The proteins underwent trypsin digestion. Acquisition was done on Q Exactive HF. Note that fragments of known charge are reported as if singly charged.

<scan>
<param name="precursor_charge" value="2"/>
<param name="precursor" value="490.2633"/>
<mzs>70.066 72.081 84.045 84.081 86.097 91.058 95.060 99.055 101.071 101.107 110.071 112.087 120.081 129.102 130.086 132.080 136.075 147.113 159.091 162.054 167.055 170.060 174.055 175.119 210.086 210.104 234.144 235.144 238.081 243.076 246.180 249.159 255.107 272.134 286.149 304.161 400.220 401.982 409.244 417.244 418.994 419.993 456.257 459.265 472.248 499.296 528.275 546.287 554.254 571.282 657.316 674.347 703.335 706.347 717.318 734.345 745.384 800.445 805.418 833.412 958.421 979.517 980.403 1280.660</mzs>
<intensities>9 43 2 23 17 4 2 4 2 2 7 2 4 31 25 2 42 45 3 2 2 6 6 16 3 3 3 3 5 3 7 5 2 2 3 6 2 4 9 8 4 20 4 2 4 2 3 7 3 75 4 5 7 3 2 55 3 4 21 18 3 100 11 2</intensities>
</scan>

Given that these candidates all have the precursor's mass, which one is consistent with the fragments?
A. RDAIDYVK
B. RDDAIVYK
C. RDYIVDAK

The answer is A, RDAIDYVK. Totals of matched b and y ions: 8 for A, 6 for B and 3 for C.

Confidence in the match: 99%
Peak assignments: 72.081: immonium V | 84.081: immonium K-NH3 | 86.097: immonium L/I | 101.107: immonium K | 112.087: immonium R-NH3 | 129.102: y1-H2O | 130.086: y1-NH3 | 136.075: immonium Y | 147.113: y1 | 246.180: y2 | 255.107: b2-NH3 | 272.134: b2 | 409.244: y3 | 456.257: b4 | 554.254: b5-NH3 | 571.282: b5 | 706.347: a6 | 717.318: b6-NH3 | 734.345: b6 | 805.418: a7 | 833.412: b7 | 979.517: precursor